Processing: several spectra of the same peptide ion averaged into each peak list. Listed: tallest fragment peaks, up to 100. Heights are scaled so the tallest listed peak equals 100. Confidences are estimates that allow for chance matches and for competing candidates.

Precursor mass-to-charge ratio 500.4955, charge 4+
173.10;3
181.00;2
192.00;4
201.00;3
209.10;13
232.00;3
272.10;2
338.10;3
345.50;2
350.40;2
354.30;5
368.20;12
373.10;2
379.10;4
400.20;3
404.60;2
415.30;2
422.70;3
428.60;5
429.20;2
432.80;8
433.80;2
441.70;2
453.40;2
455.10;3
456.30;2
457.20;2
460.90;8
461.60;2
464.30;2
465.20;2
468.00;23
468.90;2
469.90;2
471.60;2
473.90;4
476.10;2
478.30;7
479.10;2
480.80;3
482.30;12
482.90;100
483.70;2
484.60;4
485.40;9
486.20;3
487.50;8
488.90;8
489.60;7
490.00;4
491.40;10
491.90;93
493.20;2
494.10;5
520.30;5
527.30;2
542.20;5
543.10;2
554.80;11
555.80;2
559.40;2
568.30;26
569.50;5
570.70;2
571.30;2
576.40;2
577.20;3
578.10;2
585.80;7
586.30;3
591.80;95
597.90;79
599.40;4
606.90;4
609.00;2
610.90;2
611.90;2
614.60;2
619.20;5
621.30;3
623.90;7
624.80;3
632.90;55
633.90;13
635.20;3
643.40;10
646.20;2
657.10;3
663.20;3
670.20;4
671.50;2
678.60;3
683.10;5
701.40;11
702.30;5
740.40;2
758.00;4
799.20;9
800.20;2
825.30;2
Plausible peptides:
  AHEFLHEMNRDVFTPR | confident
Modifications: none; Formula: C88H131N27O25S; Calculated monoisotopic mass: 1997.9530 Da; Intensity explained: 30%; Protein's organism: Escherichia coli
What each peak is: 597.90 [y_14(3+)], 632.90 [y_10(2+)], 568.30 [y_9(2+)], 468.00 [y_11(3+)], 209.10 [b_2], 554.80 [y_13(3+)], 701.40 [y_11(2+)], 643.40 [y_15(3+)], 485.40 [b_4], 460.90 [b_11(3+)], 520.30 [y_4], 338.10 [b_3], 486.20 [b_4+i], 272.10 [y_2]

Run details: The sample analysed here came from Escherichia coli. For these spectra the fragmentation method was CID. Expect fragment mass errors of up to 0.5 m/z.